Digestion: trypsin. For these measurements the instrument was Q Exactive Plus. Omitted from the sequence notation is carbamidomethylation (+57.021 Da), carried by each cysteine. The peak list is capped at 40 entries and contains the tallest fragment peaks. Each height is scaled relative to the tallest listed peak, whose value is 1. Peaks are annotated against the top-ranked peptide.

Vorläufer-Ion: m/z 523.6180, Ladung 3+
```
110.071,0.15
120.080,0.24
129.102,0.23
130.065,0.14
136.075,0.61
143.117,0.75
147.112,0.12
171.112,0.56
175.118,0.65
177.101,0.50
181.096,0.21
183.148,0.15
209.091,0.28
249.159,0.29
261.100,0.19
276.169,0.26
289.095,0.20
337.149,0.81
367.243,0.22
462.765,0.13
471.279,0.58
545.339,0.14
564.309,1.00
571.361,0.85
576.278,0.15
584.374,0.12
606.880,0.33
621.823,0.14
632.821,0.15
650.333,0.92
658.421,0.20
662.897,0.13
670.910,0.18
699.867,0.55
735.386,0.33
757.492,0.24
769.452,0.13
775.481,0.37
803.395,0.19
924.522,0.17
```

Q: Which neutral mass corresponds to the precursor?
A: First m/z − 1.00728, then × 3: 1567.832 Da.

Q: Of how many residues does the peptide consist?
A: Residues: 15.

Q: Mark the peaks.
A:
a2 143.117
b2 171.112
y1 175.118
y8-NH3 2+ 462.765
y8 2+ 471.279
y10 2+ 564.309
y11 2+ 621.823
y12 2+ 650.333
y13 2+ 699.867
y14 2+ 735.386
y8-NH3 924.522

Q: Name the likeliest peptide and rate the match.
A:
- VAVGDGEPIESALRR	secure, 99%

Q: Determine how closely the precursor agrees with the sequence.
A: The calculated m/z comes out at 523.6179, for an error of +0.2 ppm.

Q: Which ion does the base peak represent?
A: m/z 564.309 is y10 2+: the last 10 residues (GEPIESALRR), charge 2+.

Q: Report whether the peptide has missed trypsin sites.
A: Yes, 1: after R14.

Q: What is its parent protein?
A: 30S ribosomal protein S21 (PTTT1_LOCUS4086, A0A8J9S2B3), residues 13 to 27.